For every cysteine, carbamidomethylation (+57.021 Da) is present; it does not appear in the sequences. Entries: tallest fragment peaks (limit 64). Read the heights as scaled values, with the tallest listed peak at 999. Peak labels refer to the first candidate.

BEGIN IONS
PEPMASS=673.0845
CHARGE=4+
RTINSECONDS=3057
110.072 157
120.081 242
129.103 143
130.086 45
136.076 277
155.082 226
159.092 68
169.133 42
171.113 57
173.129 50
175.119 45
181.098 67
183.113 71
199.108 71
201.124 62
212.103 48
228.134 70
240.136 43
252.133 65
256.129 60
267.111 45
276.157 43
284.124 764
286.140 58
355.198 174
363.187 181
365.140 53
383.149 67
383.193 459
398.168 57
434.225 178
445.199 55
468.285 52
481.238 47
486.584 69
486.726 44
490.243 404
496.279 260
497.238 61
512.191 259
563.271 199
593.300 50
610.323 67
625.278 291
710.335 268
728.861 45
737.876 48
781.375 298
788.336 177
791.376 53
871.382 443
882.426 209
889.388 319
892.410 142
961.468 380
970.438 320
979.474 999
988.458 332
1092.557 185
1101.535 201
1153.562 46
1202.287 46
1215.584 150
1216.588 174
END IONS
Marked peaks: y2 +EK (276.16) | y3 +S (363.19) | y4 +A (434.23) | y5 +E (563.27) | y6 +F (710.34) | y7 +A (781.38) | y8 +T (882.43) | y9 +P (979.47) | y9++ (490.24) | y10 +L (1092.56) | y14++ (737.88) | b3 +NMH (383.15) | b4 +E (512.19) | b5 +I (625.28) | b6 +Y (788.34) | b7 +T (889.39) | b7++ (445.20) | b8 +V (988.46) | b9 +L (1101.54) | b10 +N (1215.58) | y1-H2O (129.10) | y1-NH3 (130.09) | y9-H2O (961.47) | y9-H2O++ (481.24) | y14-H2O++ (728.86) | b3-H2O (365.14) | b7-H2O (871.38) | b8-H2O (970.44) | internal-PG (155.08) | internal-PT-CO (171.11) | internal-TV-CO (173.13) | internal-PT-H2O (181.10) | internal-TV-H2O (183.11) | internal-PT (199.11) | internal-TV (201.12) | internal-NP (212.10) | internal-LN (228.13) | internal-HE (267.11) | internal-PGE (284.12) | internal-GEV (286.14) | internal-PGEV (383.19) | internal-NPGE (398.17) | internal-PGEVL (496.28) | imm(H) (110.07) | imm(F) (120.08) | imm(Y) (136.08) | b10 iso1 (1216.59)
First choice: NMHEIYTVLNPGEVLPTAFEASEK
Probability: 0.99
Modifications: none
Molecular formula: C120H185N29O39S
Calculated mass: 2688.3105 Da
Mass error: -0.6 ppm
Backbone bonds with an ion: 17 of 23
From protein: Tubulointerstitial nephritis antigen-like (TINAGL1, Q9GZM7)
Position in protein: 189-212
Organism: Homo sapiens

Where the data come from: organism=Homo sapiens. Peptide fragmentation: HCD.